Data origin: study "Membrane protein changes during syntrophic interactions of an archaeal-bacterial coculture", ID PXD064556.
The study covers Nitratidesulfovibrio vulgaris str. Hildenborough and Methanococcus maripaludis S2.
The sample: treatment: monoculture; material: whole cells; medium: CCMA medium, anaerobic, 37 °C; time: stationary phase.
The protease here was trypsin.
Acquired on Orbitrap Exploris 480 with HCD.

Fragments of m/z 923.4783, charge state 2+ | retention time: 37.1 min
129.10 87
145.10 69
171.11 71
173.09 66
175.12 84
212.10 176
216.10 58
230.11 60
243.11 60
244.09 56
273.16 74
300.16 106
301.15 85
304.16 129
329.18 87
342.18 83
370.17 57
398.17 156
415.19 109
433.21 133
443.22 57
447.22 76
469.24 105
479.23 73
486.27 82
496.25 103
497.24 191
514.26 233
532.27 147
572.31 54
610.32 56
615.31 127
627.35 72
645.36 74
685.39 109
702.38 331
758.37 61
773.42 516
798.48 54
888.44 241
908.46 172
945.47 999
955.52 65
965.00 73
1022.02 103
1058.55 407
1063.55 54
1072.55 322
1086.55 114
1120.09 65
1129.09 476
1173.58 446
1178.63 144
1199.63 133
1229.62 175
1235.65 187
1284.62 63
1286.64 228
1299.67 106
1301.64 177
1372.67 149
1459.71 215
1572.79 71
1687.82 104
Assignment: GIEFIGPPTNAIDVMGSK, highly likely
Modifications: none | Theoretical neutral mass: 1844.9342 Da | Precursor mass error: +4.2 ppm | Cleavages seen: 5 of 17 | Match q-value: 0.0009 | Protein: Pyruvate carboxylase subunit A (pycA, Q6M0D0)
Fragment annotation:
129.10 87 y1-H2O
145.10 69 none
171.11 71 b2
173.09 66 none
175.12 84 none
212.10 176 none
216.10 58 none
230.11 60 none
243.11 60 none
244.09 56 none
273.16 74 y3-H2O
300.16 106 b3
301.15 85 none
304.16 129 none
329.18 87 none
342.18 83 none
370.17 57 none
398.17 156 none
415.19 109 none
433.21 133 none
443.22 57 none
447.22 76 b4
469.24 105 none
479.23 73 none
486.27 82 none
496.25 103 none
497.24 191 none
514.26 233 none
532.27 147 none
572.31 54 none
610.32 56 none
615.31 127 y12++
627.35 72 none
645.36 74 none
685.39 109 none
702.38 331 none
758.37 61 none
773.42 516 none
798.48 54 none
888.44 241 none
908.46 172 none
945.47 999 none
955.52 65 none
965.00 73 none
1022.02 103 none
1058.55 407 none
1063.55 54 none
1072.55 322 none
1086.55 114 none
1120.09 65 none
1129.09 476 none
1173.58 446 none
1178.63 144 none
1199.63 133 none
1229.62 175 y12
1235.65 187 none
1284.62 63 none
1286.64 228 y13
1299.67 106 none
1301.64 177 none
1372.67 149 none
1459.71 215 none
1572.79 71 none
1687.82 104 none
Likely interfering peptide: ATGANVITNIKDLSAQDLGDAGLVEER [z=3] - b2 173.09, y1 175.12, b3 230.11, b4 301.15, y2 304.16, y3 433.21, b6 514.26, y4 532.27, b7 627.35, y5 645.36, y6 702.38, y7 773.42, y8 888.44, y9 945.47, b10 955.52, y10 1058.55, y11 1173.58, y12 1301.64, y13 1372.67, y14 1459.71, y15 1572.79, y16 1687.82